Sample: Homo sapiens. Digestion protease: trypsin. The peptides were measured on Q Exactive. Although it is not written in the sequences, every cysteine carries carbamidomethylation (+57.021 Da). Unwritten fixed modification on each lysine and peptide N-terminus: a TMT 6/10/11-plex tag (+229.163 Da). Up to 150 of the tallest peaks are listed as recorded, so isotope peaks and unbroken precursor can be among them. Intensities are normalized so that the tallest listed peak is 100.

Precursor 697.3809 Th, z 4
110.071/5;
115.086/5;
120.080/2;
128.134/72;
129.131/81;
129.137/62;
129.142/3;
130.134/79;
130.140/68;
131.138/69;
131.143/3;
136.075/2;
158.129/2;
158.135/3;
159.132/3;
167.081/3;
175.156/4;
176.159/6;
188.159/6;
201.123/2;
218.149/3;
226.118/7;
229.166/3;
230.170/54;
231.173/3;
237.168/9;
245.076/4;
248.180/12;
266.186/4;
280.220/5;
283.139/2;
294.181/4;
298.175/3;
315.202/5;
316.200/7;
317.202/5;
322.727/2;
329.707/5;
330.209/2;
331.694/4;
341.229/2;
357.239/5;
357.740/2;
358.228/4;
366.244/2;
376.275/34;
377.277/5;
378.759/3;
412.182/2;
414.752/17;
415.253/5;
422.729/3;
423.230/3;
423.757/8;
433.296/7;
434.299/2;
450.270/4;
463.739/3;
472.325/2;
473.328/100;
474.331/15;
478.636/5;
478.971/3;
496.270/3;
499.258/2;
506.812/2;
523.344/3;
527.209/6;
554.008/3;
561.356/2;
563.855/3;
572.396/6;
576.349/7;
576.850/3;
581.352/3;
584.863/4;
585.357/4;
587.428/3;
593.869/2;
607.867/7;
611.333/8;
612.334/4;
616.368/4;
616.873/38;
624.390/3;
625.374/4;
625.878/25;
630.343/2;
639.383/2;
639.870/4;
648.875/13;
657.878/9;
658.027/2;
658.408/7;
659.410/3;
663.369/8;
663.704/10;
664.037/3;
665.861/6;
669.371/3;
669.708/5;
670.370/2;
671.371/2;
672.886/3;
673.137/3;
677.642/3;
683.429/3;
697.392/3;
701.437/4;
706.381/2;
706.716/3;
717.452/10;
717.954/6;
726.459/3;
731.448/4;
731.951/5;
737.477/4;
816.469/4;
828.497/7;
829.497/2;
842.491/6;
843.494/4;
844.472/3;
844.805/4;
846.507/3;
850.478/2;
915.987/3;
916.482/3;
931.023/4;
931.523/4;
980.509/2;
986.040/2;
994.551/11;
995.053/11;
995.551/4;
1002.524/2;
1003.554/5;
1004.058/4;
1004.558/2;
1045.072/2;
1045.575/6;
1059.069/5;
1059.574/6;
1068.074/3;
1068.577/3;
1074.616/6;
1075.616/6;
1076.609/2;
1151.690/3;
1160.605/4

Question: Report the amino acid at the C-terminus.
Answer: The residue is lysine (K).

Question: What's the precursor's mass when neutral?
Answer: The value is 2785.494 Da, the product of (m/z − 1.00728) and 4.

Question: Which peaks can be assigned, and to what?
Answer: y1 +K at 376.28 | y2 +P at 473.33 | y2^2 at 237.17 | y3 +V at 572.40 | y4 +E at 701.44 | y5 +D at 816.47 | y7 +GE at 1002.52 | y15^2 at 931.02 | b1 +K at 587.43 | b2^2 +G at 322.73 | b4^2 +S(ph)D at 463.74 | b5^2 +A at 499.26 | y4-H2O at 683.43 | b3-H3PO4^2 at 357.24 | b4-H3PO4 at 828.50 | b4-H3PO4^2 at 414.75 | b5-H3PO4^2 at 450.27 | b6-H3PO4^2 at 506.81 | b7-H3PO4^2 at 584.86 | b10-H3PO4^2 at 731.45 | b15-H3PO4^2 at 994.55 | b16-H3PO4^2 at 1059.07 | prec-H3PO4^4 at 672.89 | int. PQG at 283.14 | int. PPV at 294.18 | int. ALR at 341.23 | int. PQGE at 412.18 | int. PQGED at 527.21 | whole tag at 230.17 | reporter ion at 128.13 | reporter ion at 129.13 | reporter ion at 129.14 | reporter ion at 129.14 | reporter ion at 130.13 | reporter ion at 130.14 | reporter ion at 131.14 | reporter ion at 131.14 | whole tag M+1 at 231.17 | b3-H3PO4^2 M+1 at 357.74 | y1 M+1 at 377.28 | b4-H3PO4^2 M+1 at 415.25 | y2 M+1 at 474.33 | prec-H3PO4^4 M+1 at 673.14 | b10-H3PO4^2 M+1 at 731.95 | b4-H3PO4 M+1 at 829.50 | y15^2 M+1 at 931.52 | b15-H3PO4^2 M+1 at 995.05 | b15-H3PO4^2 M+2 at 995.55 | b16-H3PO4^2 M+1 at 1059.57

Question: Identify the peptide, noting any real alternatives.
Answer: KGS(ph)DALRPPVPQGEDEVPK 99%

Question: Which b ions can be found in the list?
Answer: b1, b2, b4 and b5.

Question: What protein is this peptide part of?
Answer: EH domain-binding protein 1-like protein 1 (EHBP1L1, Q8N3D4), residues 308 to 326.